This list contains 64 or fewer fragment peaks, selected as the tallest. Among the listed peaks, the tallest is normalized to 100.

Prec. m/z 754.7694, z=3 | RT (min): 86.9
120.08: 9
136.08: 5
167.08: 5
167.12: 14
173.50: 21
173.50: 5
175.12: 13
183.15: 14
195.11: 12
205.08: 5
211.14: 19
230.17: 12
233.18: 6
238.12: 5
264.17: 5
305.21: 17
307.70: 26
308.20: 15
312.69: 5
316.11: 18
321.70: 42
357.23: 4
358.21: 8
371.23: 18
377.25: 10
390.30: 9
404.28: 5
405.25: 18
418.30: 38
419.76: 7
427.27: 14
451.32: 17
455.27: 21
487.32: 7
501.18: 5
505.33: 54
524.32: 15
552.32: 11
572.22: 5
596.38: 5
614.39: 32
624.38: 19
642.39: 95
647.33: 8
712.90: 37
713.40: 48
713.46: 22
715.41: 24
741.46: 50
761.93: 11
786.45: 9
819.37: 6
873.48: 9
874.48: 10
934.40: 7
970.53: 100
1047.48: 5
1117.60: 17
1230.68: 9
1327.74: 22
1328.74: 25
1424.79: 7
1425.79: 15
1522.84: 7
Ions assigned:
ion	m/z
y10	970.53
b3	642.39
b2	505.33
b4	741.46
y14²⁺ iso1	713.40
b3²⁺	321.70
b1	418.30
y14²⁺	712.90
a3	614.39
y13 iso1	1328.74
y7	715.41
y13	1327.74
a4	713.46
int PPLF	455.27
int PL	211.14
b3-H2O	624.38
b4²⁺	371.23
int PPPL	405.25
tag ion	305.21
y11	1117.60
int PPL	308.20
int PP-CO	167.12
int PL-CO	183.15
y1	175.12
int PP	195.11
int PPPLF	552.32
y9 iso1	874.48
a1	390.30
y9	873.48
y8	786.45
immonium F	120.08
y12	1230.68
y7²⁺	358.21
y14	1424.79
b2-H2O	487.32
b5²⁺	419.76
b3-H2O²⁺	312.69
Top hit: [TMTpro]-LSHVPPPLFPSAPATLASR 0.99
Chemical formula: C99[13C]7H169N25[15N]2O27; Monoisotopic mass: 2261.2857 Da; Explained intensity: 78%; Cleavages seen: 13 of 18; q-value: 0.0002; From protein: Heterogeneous nuclear ribonucleoprotein D-like (Hnrnpdl, A0A0G2KAZ7); Measured neutral mass: 2261.286 Da; Stretches of unproven order: P13-S18

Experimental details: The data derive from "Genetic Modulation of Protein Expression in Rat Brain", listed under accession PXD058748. The sample derives from Rattus norvegicus. Recorded for this sample: material: whole brain. The peptides result from digestion with trypsin. Instrument and fragmentation method: Orbitrap Fusion, HCD.